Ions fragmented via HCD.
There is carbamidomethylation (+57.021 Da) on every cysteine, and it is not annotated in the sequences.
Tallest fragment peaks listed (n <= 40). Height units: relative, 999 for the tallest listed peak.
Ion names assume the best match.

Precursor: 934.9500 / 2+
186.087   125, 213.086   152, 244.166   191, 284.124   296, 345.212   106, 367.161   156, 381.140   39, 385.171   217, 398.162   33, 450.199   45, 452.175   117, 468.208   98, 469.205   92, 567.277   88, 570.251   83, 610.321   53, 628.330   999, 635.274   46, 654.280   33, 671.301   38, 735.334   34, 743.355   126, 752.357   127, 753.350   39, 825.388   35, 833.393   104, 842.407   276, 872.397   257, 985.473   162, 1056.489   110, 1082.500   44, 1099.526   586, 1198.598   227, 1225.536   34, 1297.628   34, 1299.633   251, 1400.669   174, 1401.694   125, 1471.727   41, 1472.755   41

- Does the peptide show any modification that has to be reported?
  No, there is none to report.

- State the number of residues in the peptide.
  Its length is 18 residues.

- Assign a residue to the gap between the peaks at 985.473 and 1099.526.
  Subtraction gives 114.053, which matches the residue mass of asparagine (N) (114.043).

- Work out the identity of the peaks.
  186.087 is b2 | 213.086 is int. PD | 244.166 is y2 | 284.124 is int. PDA | 345.212 is y3 | 381.140 is b4-NH3 | 385.171 is int. PDAT | 398.162 is b4 | 452.175 is b5-NH3 | 469.205 is b5 | 570.251 is b6 | 610.321 is y6-H2O | 628.330 is y6 | 654.280 is b7-NH3 | 671.301 is b7 | 743.355 is y7 | 752.357 is b8-H2O | 753.350 is b8-NH3 | 833.393 is y16-H2O++ | 842.407 is y16++ | 872.397 is y8 | 985.473 is y9 | 1082.500 is y10-NH3 | 1099.526 is y10 | 1198.598 is y11 | 1299.633 is y12 | 1471.727 is y14

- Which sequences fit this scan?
  ANPDATTVNIEDPGETPK
How sure: confident, 99%

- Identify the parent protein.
  Protein YIPF1 (YIPF1, Q9Y548), residues 21 to 38.

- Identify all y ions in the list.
  y2, y3, y6, y7, y8, y9, y10, y11, y12, y14 and y16.